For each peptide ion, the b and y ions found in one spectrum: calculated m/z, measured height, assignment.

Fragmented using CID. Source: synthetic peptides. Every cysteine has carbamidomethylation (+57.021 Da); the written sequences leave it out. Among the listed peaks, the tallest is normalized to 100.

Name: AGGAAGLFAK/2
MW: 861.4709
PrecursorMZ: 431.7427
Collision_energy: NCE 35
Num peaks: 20
129.066 8 b2
147.113 8 y1
186.087 16 b3
218.150 6 y2
257.124 33 b4
328.162 51 b5
339.203 3 y7++
365.218 14 y3
367.713 25 y8++
385.183 6 b6
396.224 15 y9++
478.302 9 y4
498.267 10 b7
535.324 100 y5
606.361 84 y6
645.336 7 b8
677.398 11 y7
716.373 10 b9
734.420 32 y8
791.441 8 y9

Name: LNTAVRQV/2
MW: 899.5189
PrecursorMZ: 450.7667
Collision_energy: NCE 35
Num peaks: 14
228.134 58 b2
328.198 33 b6++
329.182 42 b3
337.203 8 y6++
392.227 92 b7++
394.225 8 y7++
400.219 42 b4
402.246 50 y3
499.287 17 b5
501.314 58 y4
572.352 58 y5
655.389 25 b6
673.399 100 y6
783.447 17 b7

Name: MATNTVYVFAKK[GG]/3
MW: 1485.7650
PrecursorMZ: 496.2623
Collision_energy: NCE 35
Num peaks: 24
195.129 2 y2++
203.085 7 b2
230.648 3 y3++
261.156 40 y1
304.133 27 b3
353.716 13 y5++
389.251 23 y2
418.175 6 b4
435.248 76 y6++
460.288 47 y3
484.782 92 y7++
519.223 23 b5
535.306 7 y8++
592.327 12 y9++
607.356 89 y4
613.816 23 b11++
618.292 38 b6
642.851 100 y10++
678.370 76 y11++
706.425 32 y5
781.355 28 b7
869.488 33 y6
880.423 10 b8
1027.492 1 b9

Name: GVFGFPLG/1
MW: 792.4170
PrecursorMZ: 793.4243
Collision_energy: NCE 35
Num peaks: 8
286.176 35 y3
361.187 10 b4
433.245 5 y4
490.266 9 y5
508.255 100 b5
605.308 9 b6
637.334 19 y6
718.392 46 b7